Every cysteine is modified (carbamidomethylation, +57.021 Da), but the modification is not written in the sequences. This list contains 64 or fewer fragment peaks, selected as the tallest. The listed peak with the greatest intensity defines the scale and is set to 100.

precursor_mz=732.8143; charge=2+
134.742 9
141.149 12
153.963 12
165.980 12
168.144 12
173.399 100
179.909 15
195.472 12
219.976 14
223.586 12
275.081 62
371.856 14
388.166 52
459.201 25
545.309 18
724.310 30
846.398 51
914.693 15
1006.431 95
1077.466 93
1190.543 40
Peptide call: CNLACADDIEQR (90%)
Mods: only the fixed ones
Theoretical neutral mass: 1463.6133 Da
Share of listed intensity explained: 66%
Bonds covered: 5 of 11
Protein match: L-lysine--8-amino-7-oxononanoate transaminase (bioK1, A0A0D8FYE0)
Position in protein: 195-206
Neutral mass: 1463.614 Da
Termini: one end was not made by the enzyme
Order not fixed by the main ion series: C1-N2, A6-D8, I9-R12
Explained peaks: b2 275.081; b3 388.166; b4 459.201; y4 545.309; prec-NH3^2 724.310; y7 846.398; y8 1006.431; y9 1077.466; y10 1190.543

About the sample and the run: Taxon: Ferrimicrobium acidiphilum DSM 19497. Conditions of this sample: run type: fraction series; strain: DSM 19497; material: cells; fraction: basic reverse phase fraction 02. The proteins underwent trypsin digestion. Acquisition details: instrument Orbitrap Fusion, fragmentation HCD.